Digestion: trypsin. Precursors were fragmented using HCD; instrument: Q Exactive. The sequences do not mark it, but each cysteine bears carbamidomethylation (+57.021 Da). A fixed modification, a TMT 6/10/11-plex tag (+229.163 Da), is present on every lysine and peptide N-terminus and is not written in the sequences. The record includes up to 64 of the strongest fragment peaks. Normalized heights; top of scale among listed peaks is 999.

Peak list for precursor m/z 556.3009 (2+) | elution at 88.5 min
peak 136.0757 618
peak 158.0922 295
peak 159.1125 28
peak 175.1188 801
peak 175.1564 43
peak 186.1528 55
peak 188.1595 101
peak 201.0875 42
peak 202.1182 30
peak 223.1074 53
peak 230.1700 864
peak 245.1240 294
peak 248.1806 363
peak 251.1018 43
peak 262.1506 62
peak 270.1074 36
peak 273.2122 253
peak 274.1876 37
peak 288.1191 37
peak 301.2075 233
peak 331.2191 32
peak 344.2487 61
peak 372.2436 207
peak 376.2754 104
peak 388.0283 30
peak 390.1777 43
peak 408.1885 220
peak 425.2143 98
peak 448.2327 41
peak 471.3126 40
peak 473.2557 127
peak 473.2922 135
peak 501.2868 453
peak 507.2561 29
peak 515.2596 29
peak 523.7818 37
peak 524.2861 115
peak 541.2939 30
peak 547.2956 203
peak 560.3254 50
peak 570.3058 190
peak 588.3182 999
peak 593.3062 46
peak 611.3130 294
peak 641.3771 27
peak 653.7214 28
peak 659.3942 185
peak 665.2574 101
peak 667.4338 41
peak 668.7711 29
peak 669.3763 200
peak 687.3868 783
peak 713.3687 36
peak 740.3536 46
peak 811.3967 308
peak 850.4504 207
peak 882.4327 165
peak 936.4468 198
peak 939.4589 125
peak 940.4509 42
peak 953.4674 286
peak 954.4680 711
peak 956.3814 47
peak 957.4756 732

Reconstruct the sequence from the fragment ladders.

The 2+ precursor at m/z 556.3009 corresponds to a neutral mass of 1110.587 Da.

y ladder, starting at 19.018 for water plus a proton, read from the C-terminus:
y1 175.1188: +156.1010 = R
y2 262.1506: +87.0318 = S
y3 425.2143: +163.0637 = Y
y4 524.2861: +99.0718 = V
y5 611.3130: +87.0269 = S
y6 740.3536: +129.0406 = E
y7 811.3967: +71.0431 = A
From the end of the y ladder to the whole peptide (MH+): 300.20 = A with the terminal +229.16

b ladder (N-terminus first), start = proton (1.007):
b1 301.2075: +300.2002 = A with the terminal +229.16
b2 372.2436: +71.0361 = A
b3 501.2868: +129.0432 = E
b4 588.3182: +87.0314 = S
b5 687.3868: +99.0686 = V
b6 850.4504: +163.0636 = Y
Spacing between the final b ion and MH+ minus water: 243.13 = a gap, perhaps R + S

The matched sequence, AAESVYSR, has a theoretical mass of 1110.587 Da.

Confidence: very high, 99%
Identified fragments:
- imm Y, 136.0757
- y1-NH3, 158.0922
- y1, 175.1188
- int AE, 201.0875
- int YS-CO, 223.1074
- whole tag, 230.1700
- y2-NH3, 245.1240
- int YS, 251.1018
- y2, 262.1506
- int AES-H2O, 270.1074
- a1, 273.2122
- int AES, 288.1191
- b1, 301.2075
- a2, 344.2487
- b2, 372.2436
- y3-NH3, 408.1885
- y3, 425.2143
- a3, 473.2922
- b3, 501.2868
- y4-NH3, 507.2561
- y4, 524.2861
- precursor-H2O++, 547.2956
- a4, 560.3254
- b4-H2O, 570.3058
- b4, 588.3182
- y5-H2O, 593.3062
- y5, 611.3130
- a5, 659.3942
- b5-H2O, 669.3763
- b5, 687.3868
- y6, 740.3536
- y7, 811.3967
- b6, 850.4504